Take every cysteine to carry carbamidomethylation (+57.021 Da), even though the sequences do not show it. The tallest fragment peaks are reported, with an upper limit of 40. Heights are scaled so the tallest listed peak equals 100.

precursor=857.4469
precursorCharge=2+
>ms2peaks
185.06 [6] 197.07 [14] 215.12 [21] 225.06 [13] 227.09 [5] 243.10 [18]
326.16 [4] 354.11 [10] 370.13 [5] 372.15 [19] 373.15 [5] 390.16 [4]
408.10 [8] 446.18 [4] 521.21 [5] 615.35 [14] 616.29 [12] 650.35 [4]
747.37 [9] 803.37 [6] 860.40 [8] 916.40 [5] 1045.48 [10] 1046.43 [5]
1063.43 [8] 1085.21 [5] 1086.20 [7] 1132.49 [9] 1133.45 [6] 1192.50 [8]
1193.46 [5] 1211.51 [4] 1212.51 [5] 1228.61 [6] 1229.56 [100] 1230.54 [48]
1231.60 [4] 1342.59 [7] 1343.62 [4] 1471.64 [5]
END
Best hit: EIELPSGQLMGLFNR[Label:13C(6)15N(4)]
P(correct): 99%
Chemical formula: C69[13C]6H122N16[15N]4O23S; Calculated mass: 1712.8795 Da; Precursor mass error: -0.2 ppm; Intensity explained: 77%; Cleavages seen: 10 of 14; Neutral mass: 1712.879 Da
Ion assignments:
mz,ion
185.06,y1+
215.12,a2+
225.06,b2-H2O+
243.10,b2+
354.11,b3-H2O+
372.15,b3+
373.15,b3+ M+1
446.18,y3+
615.35,y11++
616.29,y5+
747.37,y6+
860.40,y7+
1045.48,y9+
1046.43,y9+ M+1
1132.49,y10+
1133.45,y10+ M+1
1211.51,y11-H2O+
1212.51,y11-NH3+
1229.56,y11+
1230.54,y11+ M+1
1342.59,y12+
1343.62,y12+ M+1
1471.64,y13+

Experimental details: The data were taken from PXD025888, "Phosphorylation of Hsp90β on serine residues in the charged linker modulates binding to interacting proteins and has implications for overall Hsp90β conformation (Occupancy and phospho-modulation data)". Sample organism: Homo sapiens. Spectrometer: Orbitrap Fusion. Low-resolution MS/MS; allow 0.5 m/z on fragment masses.